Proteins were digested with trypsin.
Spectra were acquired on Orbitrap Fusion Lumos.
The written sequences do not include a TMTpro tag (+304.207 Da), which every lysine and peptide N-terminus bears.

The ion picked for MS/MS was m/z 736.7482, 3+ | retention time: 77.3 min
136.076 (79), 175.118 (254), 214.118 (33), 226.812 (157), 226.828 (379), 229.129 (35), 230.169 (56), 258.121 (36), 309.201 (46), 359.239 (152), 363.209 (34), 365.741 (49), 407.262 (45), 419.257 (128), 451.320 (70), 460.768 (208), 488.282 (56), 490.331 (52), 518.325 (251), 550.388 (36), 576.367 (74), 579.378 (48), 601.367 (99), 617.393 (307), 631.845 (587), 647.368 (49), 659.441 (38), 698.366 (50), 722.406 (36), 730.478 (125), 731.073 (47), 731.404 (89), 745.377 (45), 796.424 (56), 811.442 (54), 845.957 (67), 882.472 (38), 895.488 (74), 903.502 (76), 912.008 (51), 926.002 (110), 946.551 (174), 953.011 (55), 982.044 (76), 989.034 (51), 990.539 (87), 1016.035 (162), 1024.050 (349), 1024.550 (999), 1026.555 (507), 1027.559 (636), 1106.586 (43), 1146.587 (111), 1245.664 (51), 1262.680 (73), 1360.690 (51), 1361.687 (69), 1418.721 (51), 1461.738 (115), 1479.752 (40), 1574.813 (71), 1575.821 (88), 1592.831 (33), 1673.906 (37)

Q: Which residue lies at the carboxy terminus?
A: R, arginine.

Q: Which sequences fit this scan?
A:
- NVVITDVNEYRLELAR | secure, 99%

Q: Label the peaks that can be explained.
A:
136.08  imm Y
175.12  y1
214.12  internal VN
229.13  y2-NH3
359.24  y3
419.26  b1
460.77  y7(2+)
488.28  y4
490.33  a2
518.33  b2
601.37  y5
617.39  b3
631.85  y10(2+)
730.48  b4
731.07  precursor-NH3(3+)
731.40  precursor-NH3(3+) M+1
796.42  y13(2+)
845.96  y14(2+)
895.49  y15(2+)
903.50  y7-NH3
946.55  b6
982.04  b14(2+)
1146.59  y9-NH3
1245.66  y10-NH3
1262.68  y10
1360.69  y11-NH3
1361.69  y11-NH3 M+1
1461.74  y12-NH3
1574.81  y13-NH3
1575.82  y13-NH3 M+1

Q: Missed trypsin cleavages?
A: It contains 1, located after R11.

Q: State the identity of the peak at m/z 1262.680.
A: The ion y10 accounts for m/z 1262.680: the last 10 residues (VNEYRLELAR), charge 1+.